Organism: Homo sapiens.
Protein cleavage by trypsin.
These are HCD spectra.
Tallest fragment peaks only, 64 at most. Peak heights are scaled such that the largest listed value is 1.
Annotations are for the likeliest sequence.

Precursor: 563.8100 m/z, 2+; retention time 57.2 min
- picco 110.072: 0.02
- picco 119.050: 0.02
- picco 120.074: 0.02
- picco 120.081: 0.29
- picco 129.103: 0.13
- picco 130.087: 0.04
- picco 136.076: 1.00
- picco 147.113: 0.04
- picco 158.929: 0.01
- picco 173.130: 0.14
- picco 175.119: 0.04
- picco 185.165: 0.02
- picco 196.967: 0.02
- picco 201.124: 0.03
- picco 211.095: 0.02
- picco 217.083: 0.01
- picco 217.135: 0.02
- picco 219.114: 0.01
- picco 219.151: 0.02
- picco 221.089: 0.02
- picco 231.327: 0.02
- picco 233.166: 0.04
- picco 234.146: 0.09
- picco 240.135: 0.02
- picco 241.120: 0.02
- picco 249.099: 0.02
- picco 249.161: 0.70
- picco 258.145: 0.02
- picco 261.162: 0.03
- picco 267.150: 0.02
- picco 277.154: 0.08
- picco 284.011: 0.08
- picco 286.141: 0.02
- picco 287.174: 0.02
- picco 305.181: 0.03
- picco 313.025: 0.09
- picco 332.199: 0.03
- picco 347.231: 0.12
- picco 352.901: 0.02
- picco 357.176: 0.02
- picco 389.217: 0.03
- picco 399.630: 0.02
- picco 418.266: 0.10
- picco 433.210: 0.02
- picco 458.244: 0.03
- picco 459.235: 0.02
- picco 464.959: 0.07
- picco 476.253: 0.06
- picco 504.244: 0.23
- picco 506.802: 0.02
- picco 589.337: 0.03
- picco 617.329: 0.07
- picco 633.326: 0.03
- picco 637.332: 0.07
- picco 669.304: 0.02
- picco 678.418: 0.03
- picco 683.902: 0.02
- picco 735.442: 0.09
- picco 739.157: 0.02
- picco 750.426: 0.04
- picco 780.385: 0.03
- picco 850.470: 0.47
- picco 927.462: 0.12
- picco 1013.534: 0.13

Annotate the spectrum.
mz,ion
136.076,imm(Y)
249.161,a2
850.470,y8
120.081,imm(F)
173.130,internal IS-CO
1013.534,y9
129.103,y1-H2O
347.231,y3
418.266,y4
234.146,y2
735.442,y7
277.154,b2
233.166,internal LF-CO
147.113,y1
130.087,y1-NH3
261.162,internal LF
201.124,internal IS
678.418,y6
389.217,internal GLFA
332.199,internal LFA
286.141,internal N[Deamidated]GL
433.210,internal N[Deamidated]GLF
219.114,internal FA

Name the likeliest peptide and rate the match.
IYN[Deamidated]GLFAISK, confident